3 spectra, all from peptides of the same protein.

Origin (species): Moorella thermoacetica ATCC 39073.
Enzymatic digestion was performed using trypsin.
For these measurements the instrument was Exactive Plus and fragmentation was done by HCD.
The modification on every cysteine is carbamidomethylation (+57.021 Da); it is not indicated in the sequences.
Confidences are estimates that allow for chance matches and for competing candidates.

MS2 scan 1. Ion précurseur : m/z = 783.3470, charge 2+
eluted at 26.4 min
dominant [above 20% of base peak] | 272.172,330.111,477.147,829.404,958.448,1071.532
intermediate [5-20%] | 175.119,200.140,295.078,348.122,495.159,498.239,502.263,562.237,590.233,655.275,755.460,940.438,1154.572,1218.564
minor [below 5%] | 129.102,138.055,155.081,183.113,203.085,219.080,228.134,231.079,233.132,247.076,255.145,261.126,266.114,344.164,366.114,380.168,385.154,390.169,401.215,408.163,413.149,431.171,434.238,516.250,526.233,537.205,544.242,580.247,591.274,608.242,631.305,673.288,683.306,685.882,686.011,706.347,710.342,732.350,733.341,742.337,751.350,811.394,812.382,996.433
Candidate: EAM[Oxidation]M[Oxidation]IEPTETEPR
How sure: 99%
Assigned peaks: y1 (175.12); int. AM[Oxidation] (219.08); int. M[Oxidation]I-CO (233.13); y2-NH3 (255.15); int. M[Oxidation]I (261.13); y2 (272.17); int. M[Oxidation]M[Oxidation] (295.08); b3-H2O (330.11); b3 (348.12); int. AM[Oxidation]M[Oxidation] (366.11); int. M[Oxidation]IE (390.17); y3 (401.22); int. M[Oxidation]M[Oxidation]I (408.16); b4-H2O (477.15); b4 (495.16); y4 (502.26); int. M[Oxidation]M[Oxidation]IE (537.21); b5-CH4SO (544.24); a5 (580.25); b5-H2O (590.23); b5 (608.24); y5 (631.31); b6-CH4SO (673.29); y11^2+ (683.31); y6 (732.35); parent-CH4SO^2+ (751.35); y7-H2O (811.39); y7-NH3 (812.38); y7 (829.40); y8-H2O (940.44); y8 (958.45); y9 (1071.53); y10-CH4SO (1154.57); y10 (1218.56)

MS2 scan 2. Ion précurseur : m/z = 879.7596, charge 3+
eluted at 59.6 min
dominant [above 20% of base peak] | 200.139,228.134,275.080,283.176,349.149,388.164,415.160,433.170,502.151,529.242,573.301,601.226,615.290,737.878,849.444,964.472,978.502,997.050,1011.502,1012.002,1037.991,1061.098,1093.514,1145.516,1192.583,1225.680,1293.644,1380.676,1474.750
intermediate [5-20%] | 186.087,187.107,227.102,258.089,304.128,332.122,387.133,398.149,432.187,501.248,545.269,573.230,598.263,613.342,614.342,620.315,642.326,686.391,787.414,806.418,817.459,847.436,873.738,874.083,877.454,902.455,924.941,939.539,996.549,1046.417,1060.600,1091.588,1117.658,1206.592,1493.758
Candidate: QGYTLPECDVPGKVEDYLPEATR
How sure: 90%
Assigned peaks: b2 (186.09); int. PGK (283.18); b3-NH3 (332.12); b3 (349.15); int. PEC (387.13); b4-H2O (432.19); b4-NH3 (433.17); b5-H2O (545.27); y5 (573.30); int. PECDV (601.23); b6-H2O (642.33); y13^2+ (737.88); y14^2+ (787.41); y7 (849.44); parent-NH3^3+ (874.08); y16^2+ (924.94); y8 (964.47); y18^2+ (1037.99); b9-H2O (1046.42); y9 (1093.51); y10 (1192.58); y13 (1474.75)

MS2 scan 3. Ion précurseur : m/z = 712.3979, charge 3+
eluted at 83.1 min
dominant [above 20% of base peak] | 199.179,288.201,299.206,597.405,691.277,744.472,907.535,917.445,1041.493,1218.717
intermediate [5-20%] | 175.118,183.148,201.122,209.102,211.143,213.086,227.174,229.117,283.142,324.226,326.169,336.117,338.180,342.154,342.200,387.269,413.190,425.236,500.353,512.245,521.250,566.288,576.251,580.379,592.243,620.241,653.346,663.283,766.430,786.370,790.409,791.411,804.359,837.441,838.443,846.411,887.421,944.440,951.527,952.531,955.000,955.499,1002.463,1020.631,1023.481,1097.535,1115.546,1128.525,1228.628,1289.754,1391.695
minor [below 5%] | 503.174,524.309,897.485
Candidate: LLDYGFHAPTIYFPLIVR
How sure: 99%
Assigned peaks: y1 (175.12); int. PL-CO (183.15); a2 (199.18); int. LD-CO (201.12); int. HA (209.10); int. PL (211.14); b2 (227.17); int. LD (229.12); y5^2+ (299.21); int. PLI (324.23); int. DYG (336.12); int. GFH (342.15); b3 (342.20); y3 (387.27); int. GFHA (413.19); y4 (500.35); y5-NH3 (580.38); y5 (597.41); y6 (744.47); b7 (846.41); y15^2+ (897.49); y7 (907.54); b8 (917.45); y16^2+ (955.00); y16^2+ iso1 (955.50); b10-H2O (1097.54); b10 (1115.55); y10 (1218.72); b11 (1228.63); y11 (1289.75); b12 (1391.70)

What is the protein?
Probable glycine dehydrogenase (decarboxylating) subunit 2 (gcvPB, Q2RH49).

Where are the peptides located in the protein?
QGYTLPECDVPGKVEDYLPEATR (16-38), LLDYGFHAPTIYFPLIVR (403-420), EAMMIEPTETEPR (421-433).

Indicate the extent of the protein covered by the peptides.
Covered residues: 54/485 (11%).